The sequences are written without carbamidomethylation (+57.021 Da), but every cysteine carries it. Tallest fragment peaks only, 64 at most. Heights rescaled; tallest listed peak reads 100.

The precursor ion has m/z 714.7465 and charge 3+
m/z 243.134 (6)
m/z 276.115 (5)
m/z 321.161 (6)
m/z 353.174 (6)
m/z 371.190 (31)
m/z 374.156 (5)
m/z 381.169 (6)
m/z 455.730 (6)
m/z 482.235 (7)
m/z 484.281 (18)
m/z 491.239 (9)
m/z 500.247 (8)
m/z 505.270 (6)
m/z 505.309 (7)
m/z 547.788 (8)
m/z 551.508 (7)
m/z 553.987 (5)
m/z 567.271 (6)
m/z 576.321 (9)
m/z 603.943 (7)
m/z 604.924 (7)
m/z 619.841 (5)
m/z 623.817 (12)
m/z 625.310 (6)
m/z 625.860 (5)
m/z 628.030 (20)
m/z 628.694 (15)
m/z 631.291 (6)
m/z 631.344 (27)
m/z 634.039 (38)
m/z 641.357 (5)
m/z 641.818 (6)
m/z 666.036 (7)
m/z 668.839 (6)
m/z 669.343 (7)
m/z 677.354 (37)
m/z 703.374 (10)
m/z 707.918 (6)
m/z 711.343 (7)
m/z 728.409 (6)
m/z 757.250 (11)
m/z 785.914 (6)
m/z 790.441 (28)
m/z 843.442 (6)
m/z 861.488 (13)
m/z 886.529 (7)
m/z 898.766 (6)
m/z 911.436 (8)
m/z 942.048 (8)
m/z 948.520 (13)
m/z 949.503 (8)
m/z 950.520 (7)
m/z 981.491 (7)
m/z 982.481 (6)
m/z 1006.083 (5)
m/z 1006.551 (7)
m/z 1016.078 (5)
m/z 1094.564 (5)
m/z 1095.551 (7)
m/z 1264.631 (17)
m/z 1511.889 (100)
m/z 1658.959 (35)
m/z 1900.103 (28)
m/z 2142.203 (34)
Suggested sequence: IEQLFPFPVEQIKEIIAK
Posterior probability: 90%
Not ruled out: -
Mods: none; Monoisotopic mass: 2141.2136 Da; Error: +1.9 ppm; Share of listed intensity explained: 42%; Backbone bonds with an ion: 5 of 17; Observed mass: 2141.218 Da
Marked peaks:
ion	m/z
b2	243.134
b3	371.190
b4	484.281
y11-NH3²⁺	625.860
b5	631.344
y16³⁺	634.039
y12²⁺	707.918
b6	728.409
y15²⁺	886.529
y16-NH3²⁺	942.048
y17-H2O²⁺	1006.083
y17-NH3²⁺	1006.551
y13	1511.889
y14	1658.959
y16	1900.103

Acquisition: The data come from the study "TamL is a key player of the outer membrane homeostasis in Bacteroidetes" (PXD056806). Biological source: Flavobacterium johnsoniae. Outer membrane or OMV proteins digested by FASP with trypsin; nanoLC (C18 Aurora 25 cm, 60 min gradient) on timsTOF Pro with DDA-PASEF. The sample: medium: CYE medium. The peptides result from digestion with trypsin. MS/MS acquired on timsTOF Pro.